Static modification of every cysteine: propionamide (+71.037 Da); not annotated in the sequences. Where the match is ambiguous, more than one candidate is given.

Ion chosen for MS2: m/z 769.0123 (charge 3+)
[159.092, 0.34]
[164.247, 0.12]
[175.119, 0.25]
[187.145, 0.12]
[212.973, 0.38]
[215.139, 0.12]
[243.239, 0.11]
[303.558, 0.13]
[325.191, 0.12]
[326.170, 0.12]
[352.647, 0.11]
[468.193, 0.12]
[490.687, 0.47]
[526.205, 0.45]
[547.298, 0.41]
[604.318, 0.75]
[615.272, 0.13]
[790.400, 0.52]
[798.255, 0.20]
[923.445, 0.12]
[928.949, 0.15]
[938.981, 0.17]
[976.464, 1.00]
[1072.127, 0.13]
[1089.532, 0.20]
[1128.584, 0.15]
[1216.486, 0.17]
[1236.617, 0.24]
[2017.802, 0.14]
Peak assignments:
y1	175.119
y4	547.298
y5	604.318
y6	790.400
y8	976.464
y10	1236.617
b6	798.255
b10	1216.486
W immonium	159.092
Candidate: M[Oxidation]QDYDEVTAFLGEWGPFQR
How sure: high, 90%
Molecular formula: C104H145N25O33S | Mass error: -0.3 ppm | Intensity explained: 52% | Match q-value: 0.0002 | From protein: Solute carrier family 22 (Organic cation/carnitine transporter), member 5 (SLC22A5, Q2KJE9) | Residues: 1-19 | Protein's organism: Bos taurus | Precursor neutral mass: 2304.015 Da

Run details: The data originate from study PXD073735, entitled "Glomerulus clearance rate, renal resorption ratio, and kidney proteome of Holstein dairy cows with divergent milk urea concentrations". The sample derives from Bos taurus. Conditions of this sample: strain: German Holstein; material: kidney cortex and medulla; medium: total mixed ration, 15% crude protein. The proteins had been digested by trypsin. Analysis was carried out on Q Exactive HF.